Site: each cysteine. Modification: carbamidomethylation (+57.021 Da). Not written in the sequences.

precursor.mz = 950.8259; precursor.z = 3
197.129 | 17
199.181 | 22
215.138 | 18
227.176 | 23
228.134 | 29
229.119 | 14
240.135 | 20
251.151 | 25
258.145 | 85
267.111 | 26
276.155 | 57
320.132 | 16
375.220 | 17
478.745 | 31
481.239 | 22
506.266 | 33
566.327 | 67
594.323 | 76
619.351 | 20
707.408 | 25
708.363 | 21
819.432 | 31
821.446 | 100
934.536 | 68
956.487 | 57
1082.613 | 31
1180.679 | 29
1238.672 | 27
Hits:
1. ILTEHLNIFVGLTDEAQHAEIMVEK (confidence 99%)
Mass error: -2.6 ppm; Bond coverage: 12 of 24; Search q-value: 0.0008; Species: Bacillus subtilis
Identified fragments:
276.16 y_2
375.22 y_3
506.27 y_4
619.35 y_5
819.43 y_7
956.49 y_8
478.75 y_8²⁺
227.18 b_2
594.32 b_5
707.41 b_6
821.45 b_7
934.54 b_8
1180.68 b_10
258.15 y_2-H2O
199.18 a_2
566.33 a_5
197.13 internal-LT-H2O
215.14 internal-LT
228.13 internal-LN
229.12 internal-VE
251.15 internal-HL
267.11 internal-EH
481.24 internal-LTEH

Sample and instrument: Sample origin: Bacillus subtilis. Sample conditions: extract: phosphopeptide enrichment. Digestion was done with trypsin. Run on TripleTOF 5600.